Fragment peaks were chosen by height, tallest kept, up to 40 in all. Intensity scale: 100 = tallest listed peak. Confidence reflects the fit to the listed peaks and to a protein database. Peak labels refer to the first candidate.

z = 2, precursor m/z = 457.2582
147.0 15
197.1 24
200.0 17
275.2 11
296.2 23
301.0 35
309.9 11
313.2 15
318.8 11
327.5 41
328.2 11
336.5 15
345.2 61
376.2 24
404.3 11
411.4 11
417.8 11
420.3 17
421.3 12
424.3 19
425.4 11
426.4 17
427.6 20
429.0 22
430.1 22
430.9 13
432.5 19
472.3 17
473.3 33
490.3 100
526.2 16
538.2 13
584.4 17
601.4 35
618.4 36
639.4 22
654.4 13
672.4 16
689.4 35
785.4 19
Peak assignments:
m/z 147.0: y1
m/z 197.1: a2
m/z 275.2: y2
m/z 296.2: b3
m/z 309.9: y5(2+)
m/z 345.2: y6(2+)
m/z 376.2: y3
m/z 424.3: b4
m/z 472.3: y4-H2O
m/z 473.3: y4-NH3
m/z 490.3: y4
m/z 538.2: b5
m/z 618.4: y5
m/z 639.4: b6
m/z 672.4: y6-NH3
m/z 689.4: y6
Best hit: [Gln->pyro-Glu]-QIAQNTKK
Assignment confidence: 99%
Modified residues: cyclisation to pyroglutamate on the N-terminus; Precursor error: -1.1 ppm; Matched intensity: 52%; Cleavages seen: 6 of 7; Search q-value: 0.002; Taxon: Mus musculus; Measured neutral mass: 912.502 Da; Order not shown by the fragments: Q1-I2

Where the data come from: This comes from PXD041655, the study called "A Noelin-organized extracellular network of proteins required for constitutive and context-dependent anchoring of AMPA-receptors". Organisms in this study: Mus musculus and Rattus norvegicus. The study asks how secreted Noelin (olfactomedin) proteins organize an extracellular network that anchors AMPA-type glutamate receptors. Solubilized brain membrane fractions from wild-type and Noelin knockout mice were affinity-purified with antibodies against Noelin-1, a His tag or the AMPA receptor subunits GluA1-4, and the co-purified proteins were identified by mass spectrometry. Conditions of this sample: method: Orbitrap Elite, nanoLC-MS/MS, CID top-10, positive; genotype: Noelin-1 knockout; treatment: affinity purification with anti-Noelin-1 antibody (commercial). Enzyme used for proteolysis: trypsin. Fragmentation method: CID. Expect fragment mass errors of up to 0.5 m/z.